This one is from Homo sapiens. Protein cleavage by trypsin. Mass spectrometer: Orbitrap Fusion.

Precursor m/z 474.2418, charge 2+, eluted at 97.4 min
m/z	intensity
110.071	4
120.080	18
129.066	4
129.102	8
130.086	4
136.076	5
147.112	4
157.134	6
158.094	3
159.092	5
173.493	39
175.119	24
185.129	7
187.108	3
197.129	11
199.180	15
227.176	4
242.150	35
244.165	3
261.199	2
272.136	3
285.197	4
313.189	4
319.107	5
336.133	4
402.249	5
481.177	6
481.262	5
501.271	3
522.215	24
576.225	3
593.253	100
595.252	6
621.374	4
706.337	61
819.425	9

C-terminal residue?
Arginine, i.e. R.

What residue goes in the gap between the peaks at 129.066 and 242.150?
Difference 113.084, in line with leucine or isoleucine (L/I) (residue mass 113.084).

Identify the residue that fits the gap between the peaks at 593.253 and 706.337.
Here the gap is 113.084, a match for leucine or isoleucine (L/I) with its residue mass of 113.084.

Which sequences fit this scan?
GALLAWC[Carboxymethyl]R, 0.99

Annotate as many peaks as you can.
593.253: y4; 706.337: y5; 242.150: b3; 522.215: y3; 175.119: y1; 199.180: internal LL-CO; 819.425: y6; 185.129: internal AL; 157.134: internal AL-CO; 319.107: y2-NH3; 159.092: imm W; 227.176: internal LL; 129.066: b2; 336.133: y2; 576.225: y4-NH3; 158.094: y1-NH3

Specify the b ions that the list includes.
b2 and b3.